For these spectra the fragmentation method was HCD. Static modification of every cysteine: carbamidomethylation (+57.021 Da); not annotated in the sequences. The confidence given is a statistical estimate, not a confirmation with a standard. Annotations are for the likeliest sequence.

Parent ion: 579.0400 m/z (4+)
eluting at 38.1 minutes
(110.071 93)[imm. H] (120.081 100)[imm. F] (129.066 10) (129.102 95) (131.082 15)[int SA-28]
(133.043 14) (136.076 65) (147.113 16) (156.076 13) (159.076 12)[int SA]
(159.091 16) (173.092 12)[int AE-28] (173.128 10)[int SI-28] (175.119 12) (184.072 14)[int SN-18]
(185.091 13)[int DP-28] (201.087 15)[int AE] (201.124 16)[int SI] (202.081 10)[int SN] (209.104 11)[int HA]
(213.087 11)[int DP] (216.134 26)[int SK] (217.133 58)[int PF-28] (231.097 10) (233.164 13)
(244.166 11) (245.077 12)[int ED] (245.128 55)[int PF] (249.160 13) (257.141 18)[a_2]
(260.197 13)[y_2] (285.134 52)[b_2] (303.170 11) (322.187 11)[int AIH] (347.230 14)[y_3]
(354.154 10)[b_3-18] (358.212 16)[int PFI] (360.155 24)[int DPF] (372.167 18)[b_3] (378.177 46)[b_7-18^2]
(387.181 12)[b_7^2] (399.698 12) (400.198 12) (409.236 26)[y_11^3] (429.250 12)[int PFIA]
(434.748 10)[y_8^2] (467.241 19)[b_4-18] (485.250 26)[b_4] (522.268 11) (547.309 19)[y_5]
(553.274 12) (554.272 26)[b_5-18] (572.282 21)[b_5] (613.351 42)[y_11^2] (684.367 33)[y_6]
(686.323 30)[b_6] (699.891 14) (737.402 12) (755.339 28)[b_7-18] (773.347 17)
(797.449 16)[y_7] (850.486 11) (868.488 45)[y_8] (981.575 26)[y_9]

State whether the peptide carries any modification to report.
No, none to report.

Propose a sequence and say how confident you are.
HFSISNSAEDPFIAIHAESKL (confidence 90%)

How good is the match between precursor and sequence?
The expected m/z is 579.0432, making the error -5.5 ppm.

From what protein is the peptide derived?
Pancreatic alpha-amylase (AMY2A, P04746), residues 491 to 511; number of other genes with the same peptide: 4.